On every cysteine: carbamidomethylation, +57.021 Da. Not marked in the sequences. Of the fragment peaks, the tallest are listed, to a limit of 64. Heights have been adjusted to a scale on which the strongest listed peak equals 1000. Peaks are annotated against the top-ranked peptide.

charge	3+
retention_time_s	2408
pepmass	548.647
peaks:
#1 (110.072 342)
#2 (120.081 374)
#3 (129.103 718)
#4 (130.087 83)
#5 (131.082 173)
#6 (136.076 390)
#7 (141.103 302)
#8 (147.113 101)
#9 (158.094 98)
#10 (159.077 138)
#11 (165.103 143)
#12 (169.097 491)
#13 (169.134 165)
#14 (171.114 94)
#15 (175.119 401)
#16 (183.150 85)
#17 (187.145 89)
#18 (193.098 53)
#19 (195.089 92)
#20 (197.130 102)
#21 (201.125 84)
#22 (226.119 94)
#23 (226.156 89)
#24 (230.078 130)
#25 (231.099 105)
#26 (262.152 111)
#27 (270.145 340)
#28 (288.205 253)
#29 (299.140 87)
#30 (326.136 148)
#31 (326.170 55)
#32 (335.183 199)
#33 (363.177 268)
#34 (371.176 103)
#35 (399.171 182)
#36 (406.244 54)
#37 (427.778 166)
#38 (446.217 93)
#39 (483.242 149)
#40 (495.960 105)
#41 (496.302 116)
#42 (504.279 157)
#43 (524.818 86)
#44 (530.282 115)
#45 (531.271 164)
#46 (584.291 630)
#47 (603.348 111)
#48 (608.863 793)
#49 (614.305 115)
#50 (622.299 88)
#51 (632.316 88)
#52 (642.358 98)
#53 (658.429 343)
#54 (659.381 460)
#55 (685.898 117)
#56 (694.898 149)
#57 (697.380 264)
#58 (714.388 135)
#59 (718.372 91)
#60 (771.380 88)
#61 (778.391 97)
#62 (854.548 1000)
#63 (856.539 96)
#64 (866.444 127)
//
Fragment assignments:
175.119 → y1 +R
288.205 → y2 +L
658.429 → y6
854.548 → y8 +PV
427.778 → y8(2+)
496.302 → y9(2+) +H
524.818 → y10(2+) +G
608.863 → y12(2+) +PA
659.381 → y13(2+) +T
694.898 → y14(2+) +A
495.960 → y15(3+) +P
159.077 → b2 +AS
158.094 → y1-NH3
685.898 → y14-H2O(2+)
131.082 → a2
226.119 → internal PAG
270.145 → internal PAT
363.177 → internal PAGH
110.072 → immonium H
Top hit: ASPATPAGHPVSGLLLR (99%)
Calculated monoisotopic mass: 1642.9155 Da | Share of listed intensity explained: 43% | Bonds covered: 10 of 16 | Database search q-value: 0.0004 | Taxon: Homo sapiens | Neutral mass: 1642.919 Da

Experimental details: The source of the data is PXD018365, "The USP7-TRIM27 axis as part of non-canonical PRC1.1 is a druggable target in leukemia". The sample was obtained from Homo sapiens. Recorded for this sample: strain: K562; genotype: expressing GFP-RING1B; treatment: vehicle (DMSO); extract: GFP-Trap pull-down. Digestion: trypsin. Run on Q Exactive, fragmented with HCD.